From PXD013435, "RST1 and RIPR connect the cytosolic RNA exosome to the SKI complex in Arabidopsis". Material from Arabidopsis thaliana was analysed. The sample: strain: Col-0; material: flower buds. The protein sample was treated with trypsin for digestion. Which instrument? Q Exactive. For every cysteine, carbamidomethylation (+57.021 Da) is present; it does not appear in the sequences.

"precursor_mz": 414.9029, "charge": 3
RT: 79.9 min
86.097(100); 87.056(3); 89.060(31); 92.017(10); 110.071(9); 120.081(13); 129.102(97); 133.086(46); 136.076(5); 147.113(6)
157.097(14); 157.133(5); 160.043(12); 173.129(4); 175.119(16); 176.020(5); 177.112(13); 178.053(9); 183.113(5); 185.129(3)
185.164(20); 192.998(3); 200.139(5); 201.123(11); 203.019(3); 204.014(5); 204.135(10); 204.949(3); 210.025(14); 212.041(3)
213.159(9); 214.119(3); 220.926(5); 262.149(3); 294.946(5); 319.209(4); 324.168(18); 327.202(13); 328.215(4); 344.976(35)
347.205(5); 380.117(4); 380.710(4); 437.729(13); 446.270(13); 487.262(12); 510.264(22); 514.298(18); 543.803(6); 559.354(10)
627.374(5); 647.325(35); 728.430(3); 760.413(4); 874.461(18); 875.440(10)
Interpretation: GVLVNIHYTAR (secure)
Calculated monoisotopic mass: 1241.6881 Da
Protein's organism: Arabidopsis thaliana
Peak assignments:
86.097(100) = L/I immonium; 87.056(3) = N immonium; 89.060(31) = n/a; 92.017(10) = n/a; 110.071(9) = H immonium; 120.081(13) = n/a; 129.102(97) = a2; 133.086(46) = n/a; 136.076(5) = Y immonium; 147.113(6) = n/a
157.097(14) = b2; 157.133(5) = n/a; 160.043(12) = n/a; 173.129(4) = n/a; 175.119(16) = y1; 176.020(5) = n/a; 177.112(13) = n/a; 178.053(9) = n/a; 183.113(5) = n/a; 185.129(3) = n/a
185.164(20) = int(VL-28); 192.998(3) = n/a; 200.139(5) = n/a; 201.123(11) = n/a; 203.019(3) = n/a; 204.014(5) = n/a; 204.135(10) = n/a; 204.949(3) = n/a; 210.025(14) = n/a; 212.041(3) = n/a
213.159(9) = int(VL); 214.119(3) = int(VN); 220.926(5) = n/a; 262.149(3) = n/a; 294.946(5) = n/a; 319.209(4) = n/a; 324.168(18) = y5^2; 327.202(13) = int(LVN); 328.215(4) = n/a; 344.976(35) = n/a
347.205(5) = y3; 380.117(4) = n/a; 380.710(4) = y6^2; 437.729(13) = y7^2; 446.270(13) = n/a; 487.262(12) = y8^2; 510.264(22) = y4; 514.298(18) = n/a; 543.803(6) = y9^2; 559.354(10) = n/a
627.374(5) = n/a; 647.325(35) = y5; 728.430(3) = n/a; 760.413(4) = y6; 874.461(18) = y7; 875.440(10) = n/a